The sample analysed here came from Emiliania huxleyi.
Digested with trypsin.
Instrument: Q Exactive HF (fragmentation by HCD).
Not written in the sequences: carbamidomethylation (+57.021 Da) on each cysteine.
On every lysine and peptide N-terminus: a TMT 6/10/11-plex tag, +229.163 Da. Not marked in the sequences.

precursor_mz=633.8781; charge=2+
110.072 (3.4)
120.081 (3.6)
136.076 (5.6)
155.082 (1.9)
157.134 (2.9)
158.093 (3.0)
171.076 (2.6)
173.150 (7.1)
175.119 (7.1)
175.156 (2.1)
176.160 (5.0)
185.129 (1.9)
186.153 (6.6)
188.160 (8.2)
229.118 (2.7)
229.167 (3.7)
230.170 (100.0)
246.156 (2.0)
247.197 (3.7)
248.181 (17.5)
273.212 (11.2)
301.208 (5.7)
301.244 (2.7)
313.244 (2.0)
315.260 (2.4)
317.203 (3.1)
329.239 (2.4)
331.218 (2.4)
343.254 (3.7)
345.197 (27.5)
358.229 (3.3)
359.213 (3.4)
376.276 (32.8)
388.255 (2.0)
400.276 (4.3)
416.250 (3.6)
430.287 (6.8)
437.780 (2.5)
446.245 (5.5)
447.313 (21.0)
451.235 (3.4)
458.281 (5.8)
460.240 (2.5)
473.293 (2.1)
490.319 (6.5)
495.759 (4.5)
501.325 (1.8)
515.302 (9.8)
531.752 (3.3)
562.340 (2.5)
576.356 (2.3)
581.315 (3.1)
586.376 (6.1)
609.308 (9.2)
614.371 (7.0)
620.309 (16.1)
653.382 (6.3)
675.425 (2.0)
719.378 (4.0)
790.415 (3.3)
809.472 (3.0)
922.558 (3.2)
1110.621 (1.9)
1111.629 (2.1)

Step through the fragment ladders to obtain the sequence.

The precursor appears at m/z 633.8781 with charge 2+; its neutral mass is 1265.742 Da.

y series (read from the C-terminus; start 19.018, water plus a proton):
y1 376.276: +357.258 = K(+229.16)
y2 490.319: +114.043 = N
y3 653.382: +163.063 = Y
y ion 809.472: +156.090 = maybe R, or G + V; order not shown
y ion 922.558: +113.086 = L/I
Taking the last y ion from MH+ leaves 344.19 = D with the terminal +229.16

b series, read from the N-terminus, starting from a proton (1.007):
b1 345.197: +344.190 = D with the terminal +229.16
b2 458.281: +113.084 = L/I
b3 515.302: +57.021 = G
b4 614.371: +99.069 = V
Remainder from the last b ion to MH+ minus water: 634.37 = an unresolved gap

Peptide match DIGVYNK; calc. mass 1265.739 Da. These steps cannot tell L from I.

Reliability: confident, 99%
Peak annotations: imm(Y) at 136.08 | intact tag at 230.17 | a1 at 317.20 | b1 at 345.20 | y1 at 376.28 | a2 at 430.29 | b2 at 458.28 | y2-NH3 at 473.29 | y2 at 490.32 | b3 at 515.30 | a4 at 586.38 | b4 at 614.37 | y3 at 653.38 | y5 at 809.47 | y6 at 922.56